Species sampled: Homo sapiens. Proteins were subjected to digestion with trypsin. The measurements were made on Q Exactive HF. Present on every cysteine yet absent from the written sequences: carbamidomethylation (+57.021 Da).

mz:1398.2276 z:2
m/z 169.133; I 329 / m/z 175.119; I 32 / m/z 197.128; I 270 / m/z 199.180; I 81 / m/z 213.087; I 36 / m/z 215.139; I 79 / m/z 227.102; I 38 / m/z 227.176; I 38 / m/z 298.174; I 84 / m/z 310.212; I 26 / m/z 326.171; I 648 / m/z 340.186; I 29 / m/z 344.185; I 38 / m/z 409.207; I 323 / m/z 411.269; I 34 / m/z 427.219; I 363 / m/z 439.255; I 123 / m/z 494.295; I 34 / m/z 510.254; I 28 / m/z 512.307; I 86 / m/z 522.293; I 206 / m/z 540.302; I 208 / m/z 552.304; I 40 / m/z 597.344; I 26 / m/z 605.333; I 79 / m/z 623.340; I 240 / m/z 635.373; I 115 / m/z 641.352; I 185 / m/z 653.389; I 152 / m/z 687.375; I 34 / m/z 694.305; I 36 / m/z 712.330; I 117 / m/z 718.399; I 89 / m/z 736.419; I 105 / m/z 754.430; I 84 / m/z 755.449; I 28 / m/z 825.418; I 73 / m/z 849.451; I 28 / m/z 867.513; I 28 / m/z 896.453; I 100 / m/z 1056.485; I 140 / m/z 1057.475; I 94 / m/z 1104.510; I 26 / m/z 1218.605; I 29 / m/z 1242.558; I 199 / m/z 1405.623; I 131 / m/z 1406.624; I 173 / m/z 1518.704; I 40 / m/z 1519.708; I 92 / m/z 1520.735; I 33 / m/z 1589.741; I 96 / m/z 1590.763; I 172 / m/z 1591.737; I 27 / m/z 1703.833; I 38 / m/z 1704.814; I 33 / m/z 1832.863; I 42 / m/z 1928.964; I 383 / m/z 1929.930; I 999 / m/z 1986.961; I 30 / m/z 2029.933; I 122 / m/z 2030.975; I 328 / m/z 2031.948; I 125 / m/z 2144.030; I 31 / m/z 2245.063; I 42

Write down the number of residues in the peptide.
Number of residues: 23.

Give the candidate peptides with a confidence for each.
LIPVETLTPEIALYWCALCEYLK
Confidence: fairly high
Next best: LIPVETTLPEIALYWCALCEYLK (very low)
The peaks leave doubt about the order of one residue pair.

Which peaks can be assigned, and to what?
552.304 y4, 712.330 y5, 825.418 y6, 896.453 y7, 1056.485 y8, 1242.558 y9, 1405.623 y10, 1518.704 y11, 1589.741 y12, 227.176 b2, 653.389 b6, 867.513 b8, 635.373 b6-H2O, 199.180 a2, 310.212 internal IPV, 326.171 internal PVE, 340.186 internal PEI, 427.219 internal PVET, 439.255 internal IPVE, 540.302 internal PVETL, 641.352 internal PVETLT, 687.375 internal PEIALY, 1406.624 y10 iso1

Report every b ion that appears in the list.
b2, b6 and b8.

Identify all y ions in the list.
y4, y5, y6, y7, y8, y9, y10, y11 and y12.

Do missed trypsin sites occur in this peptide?
None were missed.

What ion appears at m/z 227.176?
Peak m/z 227.176 -> b2: the first 2 residues (LI), charge 1+.